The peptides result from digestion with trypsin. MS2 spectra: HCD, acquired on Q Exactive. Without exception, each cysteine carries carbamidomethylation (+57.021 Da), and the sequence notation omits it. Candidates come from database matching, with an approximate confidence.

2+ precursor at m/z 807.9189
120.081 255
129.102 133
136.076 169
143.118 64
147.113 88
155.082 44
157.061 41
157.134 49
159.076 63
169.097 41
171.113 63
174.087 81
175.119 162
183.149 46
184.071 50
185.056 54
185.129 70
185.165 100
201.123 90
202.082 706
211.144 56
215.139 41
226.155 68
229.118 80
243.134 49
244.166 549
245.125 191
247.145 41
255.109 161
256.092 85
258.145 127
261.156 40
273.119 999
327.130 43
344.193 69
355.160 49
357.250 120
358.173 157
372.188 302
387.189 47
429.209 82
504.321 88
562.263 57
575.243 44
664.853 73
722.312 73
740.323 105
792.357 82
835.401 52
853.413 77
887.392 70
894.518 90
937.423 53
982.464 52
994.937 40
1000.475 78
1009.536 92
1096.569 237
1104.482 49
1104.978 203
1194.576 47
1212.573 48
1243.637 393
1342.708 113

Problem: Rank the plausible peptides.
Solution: NSAVFSDGSFVFIPK
P(correct): 0.90
Not ruled out: none

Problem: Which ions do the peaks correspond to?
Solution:
147.113  y1
244.166  y2
357.250  y3
504.321  y4
1009.536  y9
1096.569  y10
1243.637  y11
1342.708  y12
202.082  b2
273.119  b3
372.188  b4
129.102  y1-H2O
226.155  y2-H2O
184.071  b2-H2O
185.056  b2-NH3
255.109  b3-H2O
256.092  b3-NH3
355.160  b4-NH3
174.087  a2
245.125  a3
344.193  a4
143.118  internal AV-CO
159.076  internal SA
171.113  internal AV
183.149  internal IP-CO
211.144  internal IP
247.145  internal VF
258.145  internal SAV
120.081  imm F

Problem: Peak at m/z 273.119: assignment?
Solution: m/z 273.119: b3, the first 3 residues (NSA), charge 1+.

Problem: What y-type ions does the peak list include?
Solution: y1, y2, y3, y4, y9, y10, y11 and y12.

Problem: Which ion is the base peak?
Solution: mz=273.119; ion=b3; description=the first 3 residues (NSA), charge 1+

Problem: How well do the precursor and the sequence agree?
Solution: Since the calculated m/z is 807.9118, the error works out to +8.8 ppm.